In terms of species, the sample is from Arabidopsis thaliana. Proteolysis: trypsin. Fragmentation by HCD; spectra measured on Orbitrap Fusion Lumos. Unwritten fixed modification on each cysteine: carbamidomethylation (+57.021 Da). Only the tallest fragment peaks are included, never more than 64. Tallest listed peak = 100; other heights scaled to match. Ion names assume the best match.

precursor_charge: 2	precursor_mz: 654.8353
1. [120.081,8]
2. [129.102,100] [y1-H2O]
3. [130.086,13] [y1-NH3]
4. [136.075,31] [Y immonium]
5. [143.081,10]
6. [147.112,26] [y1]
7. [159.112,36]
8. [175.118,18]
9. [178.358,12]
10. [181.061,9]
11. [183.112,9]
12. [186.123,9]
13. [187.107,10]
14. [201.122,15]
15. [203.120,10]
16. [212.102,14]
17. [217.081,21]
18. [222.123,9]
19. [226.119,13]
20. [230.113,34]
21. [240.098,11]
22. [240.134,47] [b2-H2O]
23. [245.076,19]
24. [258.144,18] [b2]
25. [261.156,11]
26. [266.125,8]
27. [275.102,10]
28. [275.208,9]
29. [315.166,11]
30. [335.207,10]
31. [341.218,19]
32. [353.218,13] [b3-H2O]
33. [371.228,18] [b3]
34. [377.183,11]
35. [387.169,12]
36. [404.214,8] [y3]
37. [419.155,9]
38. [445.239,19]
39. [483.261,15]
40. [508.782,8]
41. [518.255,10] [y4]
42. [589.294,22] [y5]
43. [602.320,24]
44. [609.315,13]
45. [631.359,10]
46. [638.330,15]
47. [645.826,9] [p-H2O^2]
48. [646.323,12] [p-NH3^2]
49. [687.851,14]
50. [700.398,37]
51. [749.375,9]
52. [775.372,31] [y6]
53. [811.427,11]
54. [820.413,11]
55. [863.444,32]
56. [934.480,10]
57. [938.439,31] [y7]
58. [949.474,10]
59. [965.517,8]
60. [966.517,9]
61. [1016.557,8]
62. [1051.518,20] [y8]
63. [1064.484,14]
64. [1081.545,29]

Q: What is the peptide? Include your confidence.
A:
#1 EKLYWANQEK [0.99]